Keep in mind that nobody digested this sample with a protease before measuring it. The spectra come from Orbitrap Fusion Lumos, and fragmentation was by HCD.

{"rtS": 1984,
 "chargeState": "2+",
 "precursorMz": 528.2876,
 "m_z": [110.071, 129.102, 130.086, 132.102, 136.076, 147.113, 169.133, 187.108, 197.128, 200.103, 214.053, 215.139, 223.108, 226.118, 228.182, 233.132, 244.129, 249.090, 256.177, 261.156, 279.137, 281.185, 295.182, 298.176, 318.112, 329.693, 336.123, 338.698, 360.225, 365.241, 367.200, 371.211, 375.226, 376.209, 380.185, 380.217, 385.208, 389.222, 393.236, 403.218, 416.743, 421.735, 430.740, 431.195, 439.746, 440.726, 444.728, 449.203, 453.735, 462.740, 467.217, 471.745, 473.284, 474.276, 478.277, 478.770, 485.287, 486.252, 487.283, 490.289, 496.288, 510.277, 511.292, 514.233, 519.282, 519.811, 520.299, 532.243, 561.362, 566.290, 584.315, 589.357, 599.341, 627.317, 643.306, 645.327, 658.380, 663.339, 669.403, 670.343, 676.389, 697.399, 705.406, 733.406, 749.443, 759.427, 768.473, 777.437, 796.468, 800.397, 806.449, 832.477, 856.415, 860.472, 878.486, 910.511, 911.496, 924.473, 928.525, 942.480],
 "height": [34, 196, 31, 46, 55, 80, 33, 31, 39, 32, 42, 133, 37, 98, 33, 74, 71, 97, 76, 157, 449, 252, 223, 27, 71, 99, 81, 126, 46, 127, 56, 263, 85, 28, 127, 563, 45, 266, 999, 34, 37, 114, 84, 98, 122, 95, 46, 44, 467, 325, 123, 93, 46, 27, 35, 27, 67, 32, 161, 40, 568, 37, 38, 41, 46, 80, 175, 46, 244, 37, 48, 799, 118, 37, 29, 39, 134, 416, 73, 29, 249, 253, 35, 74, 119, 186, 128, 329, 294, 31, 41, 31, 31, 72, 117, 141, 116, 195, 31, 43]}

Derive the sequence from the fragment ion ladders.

For precursor m/z 528.2876 and charge 2+: neutral mass 1054.561 Da.

y series, read from the C-terminus, beginning at water plus a proton (19.018):
y1 132.102: +113.084 = L/I
y2 279.137: +147.035 = M(+15.99)
y3 380.185: +101.048 = T
y4 467.217: +87.032 = S
y5 566.290: +99.073 = V
y6 663.339: +97.049 = P
y7 800.397: +137.058 = H
From: last y ion; to: whole peptide (MH+); difference: 255.17 = a gap that may be R + V (this step gives no order)

The b ladder begins at 1.007 (a proton) and is read from the N-terminus:
b2 256.177: +255.170 = a gap that may be R + V (this step gives no order)
b3 393.236: +137.059 = H
b4 490.289: +97.053 = P
b5 589.357: +99.068 = V
b6 676.389: +87.032 = S
b7 777.437: +101.048 = T
b8 924.473: +147.036 = M(+15.99)
Spacing between the final b ion and MH+ minus water: 113.08 = L/I

The steps fix (255.170 Da)HPVSTM[Oxidation]L, where a mass stands for residues that they leave open. L stands for leucine or isoleucine, which have the same mass.

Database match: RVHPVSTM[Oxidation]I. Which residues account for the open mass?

255.170: RV, 255.170 by calculation
Total: 1054.559 Da calculated, 1054.561 Da from the precursor.

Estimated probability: 99%
Ions assigned:
imm H: 110.071
y1: 132.102
int. PV-28: 169.133
int. VS: 187.108
int. PV: 197.128
y2-64: 215.139
a2: 228.182
int. TM[Oxidation]: 249.090
b2: 256.177
y2: 279.137
b5^2: 295.182
int. STM[Oxidation]-18: 318.112
b6-18^2: 329.693
int. STM[Oxidation]: 336.123
b6^2: 338.698
a3: 365.241
b3-18: 375.226
b3-17: 376.209
y3: 380.185
b7-18^2: 380.217
int. PVST: 385.208
b7^2: 389.222
b3: 393.236
y4-64: 403.218
y4-18: 449.203
b8-18^2: 453.735
b8^2: 462.740
y4: 467.217
b4: 490.289
precursor-64^2: 496.288
precursor-18^2: 519.282
int. PVSTM[Oxidation]: 532.243
a5: 561.362
y5: 566.290
b5: 589.357
y6-64: 599.341
y6-18: 645.327
b6-18: 658.380
y6: 663.339
b6: 676.389
a7: 749.443
b7-18: 759.427
b7: 777.437
y7: 800.397
b8-64: 860.472
b8: 924.473